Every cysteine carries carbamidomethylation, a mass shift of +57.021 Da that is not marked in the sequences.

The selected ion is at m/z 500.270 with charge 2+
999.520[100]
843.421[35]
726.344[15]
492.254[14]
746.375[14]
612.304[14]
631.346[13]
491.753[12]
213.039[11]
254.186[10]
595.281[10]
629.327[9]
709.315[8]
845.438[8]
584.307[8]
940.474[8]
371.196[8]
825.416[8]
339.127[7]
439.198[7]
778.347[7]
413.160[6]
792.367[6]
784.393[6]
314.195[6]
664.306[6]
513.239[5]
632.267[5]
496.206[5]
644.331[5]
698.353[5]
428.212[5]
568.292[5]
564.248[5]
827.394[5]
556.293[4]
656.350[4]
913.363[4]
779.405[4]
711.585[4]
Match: RPDGSVNVR (prob. 0.99)
Formula: C40H70N16O14
Theoretical neutral mass: 998.5257 Da
Cleavages seen: 7 of 8
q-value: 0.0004
Protein: Fumarate reductase flavoprotein subunit (frdA, P00363)
Protein positions: 107-115
Precursor neutral mass: 998.525 Da
Assigned peaks:
y6 631.346
y7 746.375
y8 843.421
b5 513.239
b6 612.304
b7 726.344
b8 825.416
y3-NH3 371.196
b5-NH3 496.206
b6-NH3 595.281
b7-NH3 709.315
a6 584.307
a7 698.353
precursor-NH3 2+ 491.753
precursor 999.520
precursor-NH3 2+ 13C 492.254

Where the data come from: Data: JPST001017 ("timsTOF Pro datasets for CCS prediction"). The biological material was derived from Escherichia coli. Tryptic digest of Escherichia coli proteins was fractionated by strong cation exchange (SCX) StageTips and measured on a trapped ion mobility instrument. The data serve to test a model that predicts peptide collision cross section (CCS) values. Sample details: run type: fraction series; extract: tryptic digest, SCX StageTip fractionation; fraction: SCX fraction 1. The digest was prepared with trypsin. These spectra were measured on timsTOF Pro.